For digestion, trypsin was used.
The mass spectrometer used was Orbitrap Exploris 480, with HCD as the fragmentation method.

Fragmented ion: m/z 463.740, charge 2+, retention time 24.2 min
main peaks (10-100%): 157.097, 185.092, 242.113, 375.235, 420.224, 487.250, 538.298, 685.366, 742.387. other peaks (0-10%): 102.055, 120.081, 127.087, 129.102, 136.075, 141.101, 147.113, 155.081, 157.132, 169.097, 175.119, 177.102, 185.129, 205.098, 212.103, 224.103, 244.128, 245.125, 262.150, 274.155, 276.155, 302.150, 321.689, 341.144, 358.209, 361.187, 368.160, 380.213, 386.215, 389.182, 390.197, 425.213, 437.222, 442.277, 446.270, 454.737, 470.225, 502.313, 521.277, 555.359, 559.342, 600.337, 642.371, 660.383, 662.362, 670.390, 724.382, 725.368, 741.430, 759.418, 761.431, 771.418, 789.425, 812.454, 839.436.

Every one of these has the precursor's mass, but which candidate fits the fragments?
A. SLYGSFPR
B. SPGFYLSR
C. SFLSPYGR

Answer: B
Ion types: b and y; matched: 3 for A, 11 for B and 3 for C.

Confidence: 0.99
Annotation: [(120.081, "imm. F"), (127.087, "internal PG-CO"), (136.075, "imm. Y"), (155.081, "internal PG"), (157.097, "a2"), (175.119, "y1"), (177.102, "internal GF-CO"), (185.092, "b2"), (205.098, "internal GF"), (224.103, "b3-H2O"), (242.113, "b3"), (245.125, "y2-NH3"), (262.150, "y2"), (302.150, "internal PGF"), (358.209, "y3-NH3"), (361.187, "a4"), (368.160, "internal GFY"), (375.235, "y3"), (389.182, "b4"), (420.224, "y7(2+)"), (454.737, "precursor-H2O(2+)"), (521.277, "y4-NH3"), (538.298, "y4"), (685.366, "y5"), (724.382, "y6-H2O"), (725.368, "y6-NH3"), (742.387, "y6"), (839.436, "y7")]